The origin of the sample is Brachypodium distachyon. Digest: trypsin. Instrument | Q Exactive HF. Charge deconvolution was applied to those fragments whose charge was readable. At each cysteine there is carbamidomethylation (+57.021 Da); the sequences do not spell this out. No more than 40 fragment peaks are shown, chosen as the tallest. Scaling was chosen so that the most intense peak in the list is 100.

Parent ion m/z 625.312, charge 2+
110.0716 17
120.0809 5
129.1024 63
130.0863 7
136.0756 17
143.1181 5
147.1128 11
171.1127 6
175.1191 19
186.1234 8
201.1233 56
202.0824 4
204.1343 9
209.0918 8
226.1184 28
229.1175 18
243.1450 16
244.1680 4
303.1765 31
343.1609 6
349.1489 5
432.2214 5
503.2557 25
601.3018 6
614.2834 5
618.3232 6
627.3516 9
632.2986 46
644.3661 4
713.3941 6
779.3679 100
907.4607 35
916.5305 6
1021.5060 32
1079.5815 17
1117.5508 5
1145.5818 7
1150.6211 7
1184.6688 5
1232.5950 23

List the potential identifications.
- DLNKFEAEQR - 99%

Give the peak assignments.
120.0809 [imm(F)]; 175.1191 [y1]; 201.1233 [a2]; 229.1175 [b2]; 243.1450 [internal NK]; 303.1765 [y2]; 343.1609 [b3]; 432.2214 [y3]; 503.2557 [y4]; 601.3018 [b5-NH3]; 614.2834 [y5-H2O]; 618.3232 [b5]; 632.2986 [y5]; 779.3679 [y6]; 907.4607 [y7]; 1021.5060 [y8]; 1117.5508 [y9-NH3]

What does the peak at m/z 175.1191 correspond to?
The ion at m/z 175.1191 is y1, corresponding to the last residue (R), charge 1+.

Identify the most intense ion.
The ion observed at m/z 779.3679 is y6. It represents the last 6 residues (FEAEQR), charge 1+.

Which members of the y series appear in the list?
y1, y2, y3, y4, y5, y6, y7 and y8.

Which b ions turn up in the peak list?
b2, b3 and b5.